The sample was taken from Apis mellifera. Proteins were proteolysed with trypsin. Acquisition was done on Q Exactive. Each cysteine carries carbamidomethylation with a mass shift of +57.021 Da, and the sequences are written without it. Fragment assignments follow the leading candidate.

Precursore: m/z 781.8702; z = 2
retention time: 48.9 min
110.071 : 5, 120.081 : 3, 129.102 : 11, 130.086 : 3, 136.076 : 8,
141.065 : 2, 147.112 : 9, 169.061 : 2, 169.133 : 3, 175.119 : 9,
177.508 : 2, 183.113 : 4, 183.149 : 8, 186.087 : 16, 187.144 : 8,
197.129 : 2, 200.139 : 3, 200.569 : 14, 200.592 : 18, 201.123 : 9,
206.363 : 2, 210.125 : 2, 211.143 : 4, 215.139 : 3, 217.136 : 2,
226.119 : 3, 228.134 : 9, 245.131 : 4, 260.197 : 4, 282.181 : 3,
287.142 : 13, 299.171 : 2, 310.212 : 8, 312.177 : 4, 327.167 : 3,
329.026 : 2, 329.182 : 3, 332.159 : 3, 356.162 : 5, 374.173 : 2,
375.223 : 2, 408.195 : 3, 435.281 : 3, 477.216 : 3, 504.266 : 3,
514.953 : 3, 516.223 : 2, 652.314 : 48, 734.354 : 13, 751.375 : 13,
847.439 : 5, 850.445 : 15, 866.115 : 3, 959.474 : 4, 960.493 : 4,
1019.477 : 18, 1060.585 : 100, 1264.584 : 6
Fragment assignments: 147.112 [y1]; 260.197 [y2]; 375.223 [y3]; 504.266 [y4]; 734.354 [y6]; 847.439 [y7]; 1019.477 [y9]; 1264.584 [y11]; 186.087 [b2]; 299.171 [b3]; 129.102 [y1-18]; 130.086 [y1-17]; 169.061 [b2-17]
Potential peptides:
1. ANLNMGDLTEEDLK (99%)
Chemical formula: C64H107N17O26S | Intensity explained: 20% | Bonds covered: 9 of 13 | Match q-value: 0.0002 | Neutral mass: 1561.726 Da | Order not fixed by the main ion series: A1-N2, N4-M5, G6-D7, T9-E10